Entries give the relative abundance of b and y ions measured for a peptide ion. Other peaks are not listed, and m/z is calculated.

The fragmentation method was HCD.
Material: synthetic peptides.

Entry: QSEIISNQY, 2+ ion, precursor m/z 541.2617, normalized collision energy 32
182.081 ... 100 "y1"
216.098 ... 17 "b2"
310.140 ... 12 "y2"
345.140 ... 54 "b3"
424.183 ... 3 "y3"
458.225 ... 84 "b4"
571.309 ... 25 "b5"
658.341 ... 7 "b6"
772.384 ... 8 "b7"

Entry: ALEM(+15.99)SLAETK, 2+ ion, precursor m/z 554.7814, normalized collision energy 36
147.113 ... 27 "y1"
185.128 ... 88 "b2"
248.160 ... 100 "y2"
314.171 ... 23 "b3"
377.203 ... 40 "y3"
398.199 ... 2 "y7++"
448.240 ... 90 "y4"
548.238 ... 11 "b5"
561.324 ... 29 "y5"
648.356 ... 98 "y6"
795.392 ... 45 "y7"
924.434 ... 54 "y8"

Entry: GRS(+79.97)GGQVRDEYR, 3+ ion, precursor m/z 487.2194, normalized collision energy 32
175.119 ... 28 "y1"
214.130 ... 15 "b2"
312.118 ... 2 "b6++"
338.182 ... 100 "y2"
369.680 ... 4 "y5++"
381.128 ... 11 "b3"
419.214 ... 9 "y6++"
439.703 ... 8 "b8++"
467.225 ... 29 "y3"
483.244 ... 5 "y7++"
495.171 ... 7 "b5"
497.217 ... 19 "b9++"
511.754 ... 9 "y8++"
540.265 ... 69 "y9++"
561.738 ... 46 "b10++"
582.252 ... 32 "y4"
623.230 ... 16 "b6"
623.764 ... 10 "y10++"
643.270 ... 9 "b11++"

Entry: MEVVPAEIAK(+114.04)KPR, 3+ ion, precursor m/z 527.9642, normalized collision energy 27
261.090 ... 26 "b2"
272.172 ... 3 "y2"
360.159 ... 14 "b3"
400.267 ... 2 "y3"
413.767 ... 2 "y6++"
459.227 ... 2 "b4"
478.288 ... 2 "y7++"
513.806 ... 2 "y8++"
562.333 ... 100 "y9++"
611.867 ... 26 "y10++"
642.405 ... 2 "y4"
661.401 ... 38 "y11++"
713.442 ... 5 "y5"
725.922 ... 20 "y12++"
826.526 ... 3 "y6"
955.568 ... 2 "y7"
1026.605 ... 2 "y8"
1123.658 ... 6 "y9"

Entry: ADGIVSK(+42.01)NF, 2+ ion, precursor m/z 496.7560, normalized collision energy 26
166.086 ... 76 "y1"
187.071 ... 43 "b2"
244.093 ... 58 "b3"
280.129 ... 53 "y2"
357.177 ... 100 "b4"
450.235 ... 33 "y3"
456.245 ... 40 "b5"
537.267 ... 61 "y4"
636.335 ... 40 "y5"
713.383 ... 7 "b7"

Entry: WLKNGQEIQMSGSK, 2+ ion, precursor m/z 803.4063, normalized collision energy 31
147.113 ... 12 "y1"
234.145 ... 8 "y2"
291.166 ... 16 "y3"
300.171 ... 18 "b2"
378.198 ... 26 "y4"
428.266 ... 3 "b3"
509.239 ... 22 "y5"
542.309 ... 15 "b4"
637.297 ... 25 "y6"
653.825 ... 100 "y12++"
710.367 ... 30 "y13++"
750.381 ... 14 "y7"
856.431 ... 4 "b7"
879.424 ... 14 "y8"
969.515 ... 4 "b8"
1007.483 ... 7 "y9"
1064.504 ... 39 "y10"
1097.574 ... 3 "b9"
1178.547 ... 71 "y11"
1306.642 ... 24 "y12"
1419.726 ... 3 "y13"

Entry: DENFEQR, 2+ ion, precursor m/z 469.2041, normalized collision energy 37
175.119 ... 49 "y1"
245.077 ... 43 "b2"
303.178 ... 100 "y2"
359.120 ... 8 "b3"
432.220 ... 48 "y3"
579.289 ... 62 "y4"
693.331 ... 94 "y5"

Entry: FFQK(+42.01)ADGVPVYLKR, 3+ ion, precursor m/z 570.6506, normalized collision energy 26
175.119 ... 3 "y1"
290.184 ... 2 "y4++"
295.144 ... 9 "b2"
297.158 ... 2 "b4++"
303.214 ... 2 "y2"
332.676 ... 1 "b5++"
339.719 ... 1 "y5++"
388.245 ... 100 "y6++"
390.190 ... 1 "b6++"
416.298 ... 4 "y3"
418.701 ... 5 "b7++"
423.203 ... 5 "b3"
437.779 ... 2 "y7++"
466.290 ... 4 "y8++"
516.761 ... 1 "b9++"
523.803 ... 6 "y9++"
559.322 ... 15 "y10++"
579.361 ... 20 "y4"
593.308 ... 9 "b4"
644.375 ... 25 "y11++"
664.345 ... 4 "b5"
678.430 ... 8 "y5"
708.404 ... 35 "y12++"
775.482 ... 84 "y6"
779.372 ... 4 "b6"
781.938 ... 10 "y13++"
836.394 ... 23 "b7"
931.572 ... 3 "y8"
935.462 ... 11 "b8"
1046.599 ... 3 "y9"
1117.636 ... 3 "y10"

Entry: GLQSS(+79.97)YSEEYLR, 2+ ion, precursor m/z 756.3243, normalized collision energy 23
171.113 ... 26 "b2"
175.119 ... 26 "y1"
288.203 ... 26 "y2"
299.171 ... 61 "b3"
386.203 ... 14 "b4"
451.266 ... 34 "y3"
580.309 ... 26 "y4"
671.272 ... 99 "y10++"
709.352 ... 29 "y5"
727.814 ... 9 "y11++"
796.384 ... 89 "y6"
959.447 ... 38 "y7"
1126.445 ... 40 "y8"
1213.477 ... 100 "y9"
1337.530 ... 10 "b11"